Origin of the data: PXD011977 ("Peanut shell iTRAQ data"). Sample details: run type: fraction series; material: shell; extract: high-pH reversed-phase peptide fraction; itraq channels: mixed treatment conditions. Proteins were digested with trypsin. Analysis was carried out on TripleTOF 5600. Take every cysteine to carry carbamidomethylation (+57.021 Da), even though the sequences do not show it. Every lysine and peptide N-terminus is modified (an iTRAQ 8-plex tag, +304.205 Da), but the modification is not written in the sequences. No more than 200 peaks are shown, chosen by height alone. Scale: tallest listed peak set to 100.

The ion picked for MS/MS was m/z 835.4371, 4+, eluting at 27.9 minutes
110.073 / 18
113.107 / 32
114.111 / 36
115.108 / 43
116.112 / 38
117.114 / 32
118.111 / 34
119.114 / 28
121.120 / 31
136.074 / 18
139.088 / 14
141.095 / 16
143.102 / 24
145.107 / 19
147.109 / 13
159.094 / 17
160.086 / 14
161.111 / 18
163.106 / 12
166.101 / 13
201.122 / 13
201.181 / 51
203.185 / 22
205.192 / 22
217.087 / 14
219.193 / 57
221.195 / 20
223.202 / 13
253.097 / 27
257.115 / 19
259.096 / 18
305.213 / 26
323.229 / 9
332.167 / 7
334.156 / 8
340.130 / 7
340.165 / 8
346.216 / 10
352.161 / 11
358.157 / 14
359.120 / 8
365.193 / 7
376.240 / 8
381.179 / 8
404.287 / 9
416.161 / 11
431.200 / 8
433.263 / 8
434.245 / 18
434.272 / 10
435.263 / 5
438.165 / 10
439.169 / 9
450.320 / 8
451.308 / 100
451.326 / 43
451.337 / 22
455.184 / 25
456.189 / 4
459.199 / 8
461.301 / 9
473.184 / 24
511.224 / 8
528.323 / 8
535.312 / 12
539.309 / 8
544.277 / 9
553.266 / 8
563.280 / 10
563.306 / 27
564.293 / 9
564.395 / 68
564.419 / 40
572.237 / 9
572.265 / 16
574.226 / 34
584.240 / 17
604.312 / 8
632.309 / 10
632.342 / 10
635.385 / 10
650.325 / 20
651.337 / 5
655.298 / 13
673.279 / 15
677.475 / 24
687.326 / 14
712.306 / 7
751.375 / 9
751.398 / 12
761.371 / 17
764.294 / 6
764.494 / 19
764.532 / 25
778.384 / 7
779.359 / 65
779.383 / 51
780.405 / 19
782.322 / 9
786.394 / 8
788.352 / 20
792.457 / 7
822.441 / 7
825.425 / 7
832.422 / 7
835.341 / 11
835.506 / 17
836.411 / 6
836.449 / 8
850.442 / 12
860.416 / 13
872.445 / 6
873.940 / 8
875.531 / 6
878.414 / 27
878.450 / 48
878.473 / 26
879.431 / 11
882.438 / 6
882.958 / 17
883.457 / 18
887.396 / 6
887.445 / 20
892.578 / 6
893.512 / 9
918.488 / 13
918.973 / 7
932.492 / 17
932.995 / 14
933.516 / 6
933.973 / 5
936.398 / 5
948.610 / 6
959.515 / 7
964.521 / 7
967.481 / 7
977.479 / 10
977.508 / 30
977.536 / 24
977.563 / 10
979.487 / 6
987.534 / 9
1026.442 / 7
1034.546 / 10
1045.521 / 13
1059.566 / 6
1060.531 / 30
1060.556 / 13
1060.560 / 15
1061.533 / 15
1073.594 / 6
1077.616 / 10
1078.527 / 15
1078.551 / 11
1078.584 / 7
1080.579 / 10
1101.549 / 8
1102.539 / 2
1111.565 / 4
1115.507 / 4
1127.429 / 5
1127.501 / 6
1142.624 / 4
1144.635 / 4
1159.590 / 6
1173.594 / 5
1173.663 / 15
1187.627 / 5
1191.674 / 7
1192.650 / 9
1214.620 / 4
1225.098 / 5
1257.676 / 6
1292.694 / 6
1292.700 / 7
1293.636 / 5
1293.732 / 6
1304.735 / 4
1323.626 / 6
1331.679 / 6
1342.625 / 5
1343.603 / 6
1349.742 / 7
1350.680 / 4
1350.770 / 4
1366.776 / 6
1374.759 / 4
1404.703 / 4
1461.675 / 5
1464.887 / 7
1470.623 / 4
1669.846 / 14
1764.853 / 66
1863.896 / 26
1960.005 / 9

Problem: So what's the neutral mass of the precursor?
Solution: Using (m/z − 1.00728) × 4, the mass is 3337.719 Da.

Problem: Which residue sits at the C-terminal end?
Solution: Residue: lysine (K).

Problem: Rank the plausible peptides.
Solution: EESEVVTITGYHDVPQNDEQSLLK - near certain

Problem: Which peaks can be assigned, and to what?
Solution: y1 451.326, y2 564.395, y3 677.475, y4 764.532, y5 892.578, b2 563.306, b3 650.325, b4 779.383, b5 878.450, b6 977.508, b7 1078.551, b9 1292.694, b12++ 825.425, b13 1764.853, b14 1863.896, b3-H2O 632.309, b4-H2O 761.371, b5-H2O 860.416, b6-H2O 959.515, b7-H2O 1060.556, b10-H2O 1331.679, b13-H2O++ 873.940, a2 535.312, a4 751.375, a5 850.442, internal-HDV 352.161, internal-NDE 359.120, internal-PQND 455.184, internal-TGYH 459.199, imm. H 110.073, imm. Y 136.074, intact tag 305.213, reporter ion 113.107, reporter ion 114.111, reporter ion 115.108, reporter ion 116.112, reporter ion 117.114, reporter ion 118.111, reporter ion 119.114, reporter ion 121.120, internal-PQND isotope 456.189